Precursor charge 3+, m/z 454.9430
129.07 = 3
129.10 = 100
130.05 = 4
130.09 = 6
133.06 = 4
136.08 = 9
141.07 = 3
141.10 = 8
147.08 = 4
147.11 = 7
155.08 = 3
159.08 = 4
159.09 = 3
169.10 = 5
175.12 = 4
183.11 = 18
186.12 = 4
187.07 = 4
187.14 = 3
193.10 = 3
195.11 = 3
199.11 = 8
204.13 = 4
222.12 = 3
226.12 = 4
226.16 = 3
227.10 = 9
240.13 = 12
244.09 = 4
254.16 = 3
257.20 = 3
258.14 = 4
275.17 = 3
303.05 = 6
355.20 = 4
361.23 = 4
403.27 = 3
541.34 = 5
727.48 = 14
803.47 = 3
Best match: [Gln->pyro-Glu]-QVAPEKPVKKQK (90%)
Chemical formula: C62H107N17O17 | Intensity explained: 57% | Bond coverage: 5 of 11 | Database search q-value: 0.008 | From protein: Activated RNA polymerase II transcriptional coactivator p15 (SUB1, P53999) | Taxon: Homo sapiens | Neutral mass: 1361.807 Da | Order taken from the database: Q1-A3, P4-K6, P7-K9
Fragment annotation:
147.11,y1
275.17,y2
403.27,y3
727.48,y6
541.34,y9^2
361.23,y9^3
129.10,y1-18
130.09,y1-17
258.14,y2-17
193.10,b2-18
183.11,a2
355.20,internal PEK

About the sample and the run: The biological material was derived from Homo sapiens. Recorded for this sample: material: organoid conditioned medium; treatment: forskolin; dose: 10 µM; time: 24 h secretion after 5 days differentiation; extract: 10 kDa filtrate, endogenous peptides. Proteolysis was carried out with trypsin. MS/MS on Q Exactive HF, fragmentation by HCD.